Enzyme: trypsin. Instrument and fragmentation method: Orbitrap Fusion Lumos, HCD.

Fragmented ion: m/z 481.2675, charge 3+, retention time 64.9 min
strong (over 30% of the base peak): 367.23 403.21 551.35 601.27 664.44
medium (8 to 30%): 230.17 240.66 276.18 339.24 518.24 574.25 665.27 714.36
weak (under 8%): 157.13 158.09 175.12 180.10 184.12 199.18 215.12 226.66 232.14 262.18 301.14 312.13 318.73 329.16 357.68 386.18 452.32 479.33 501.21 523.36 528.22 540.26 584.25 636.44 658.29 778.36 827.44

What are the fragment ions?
{"175.12": "y1 +R", "232.14": "y2 +G", "403.21": "y4 +GN", "518.24": "y5 +D", "665.27": "y6 +M(ox)", "778.36": "y7 +I", "367.23": "b1 +(tmt)-H", "184.12": "b1 2+", "240.66": "b2 2+ +I", "551.35": "b3 +A", "276.18": "b3 2+", "664.44": "b4 +I", "158.09": "y1-NH3", "215.12": "y2-NH3", "329.16": "y3-NH3", "386.18": "y4-NH3", "501.21": "y5-NH3", "601.27": "y6-CH4SO", "714.36": "y7-CH4SO", "827.44": "y8-CH4SO", "339.24": "a1", "452.32": "a2", "523.36": "a3", "636.44": "a4", "230.17": "intact tag"}

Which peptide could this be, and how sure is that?
(tmt)-HIAIIM(ox)DGNGR (prob. 99%)